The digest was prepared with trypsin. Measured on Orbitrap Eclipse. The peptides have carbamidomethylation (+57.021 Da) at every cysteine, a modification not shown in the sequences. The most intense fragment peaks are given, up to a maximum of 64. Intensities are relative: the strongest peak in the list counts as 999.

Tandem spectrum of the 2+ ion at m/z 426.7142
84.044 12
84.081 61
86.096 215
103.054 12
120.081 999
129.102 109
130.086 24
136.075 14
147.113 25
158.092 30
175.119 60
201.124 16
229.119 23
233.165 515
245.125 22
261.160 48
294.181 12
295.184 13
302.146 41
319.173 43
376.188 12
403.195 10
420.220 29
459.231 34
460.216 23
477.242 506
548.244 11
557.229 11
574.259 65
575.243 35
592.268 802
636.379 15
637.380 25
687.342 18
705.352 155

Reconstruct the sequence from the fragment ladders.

The neutral mass of the precursor (m/z 426.7142, 2+) is 851.414 Da.

With water plus a proton (19.018) as the starting point, the y ladder from the C-terminus reads:
y1 175.119: +156.101 = R
y3 319.173: +144.054 = tentatively G + S, order unknown
y4 420.220: +101.047 = T
y5 477.242: +57.022 = G
y6 592.268: +115.026 = D
y7 705.352: +113.084 = L/I
Remainder from the last y ion to MH+: 147.07 = F

b ions in order from the N-terminus, measured from a proton (1.007):
b2 261.160: +260.153 = tentatively F + L/I, order unknown
b3 376.188: +115.028 = D

From these steps alone: FLDGT(144.054 Da)R. Read L as L or I.

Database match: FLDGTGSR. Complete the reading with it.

GS accounts for the 144.054 gap (calc. 144.053).
Total: 851.414 Da calculated, 851.414 Da from the precursor.

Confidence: near certain, 99%
Explained peaks: 120.081 -> F immonium; 592.268 -> y6+; 233.165 -> a2+; 477.242 -> y5+; 86.096 -> L/I immonium; 705.352 -> y7+; 574.259 -> y6-H2O+; 175.119 -> y1+; 261.160 -> b2+; 319.173 -> y3+; 302.146 -> y3-NH3+; 575.243 -> y6-NH3+; 459.231 -> y5-H2O+; 158.092 -> y1-NH3+; 420.220 -> y4+; 460.216 -> y5-NH3+; 229.119 -> int. LD; 245.125 -> y2-NH3+; 687.342 -> y7-H2O+; 201.124 -> int. LD-CO; 376.188 -> b3+; 403.195 -> y4-NH3+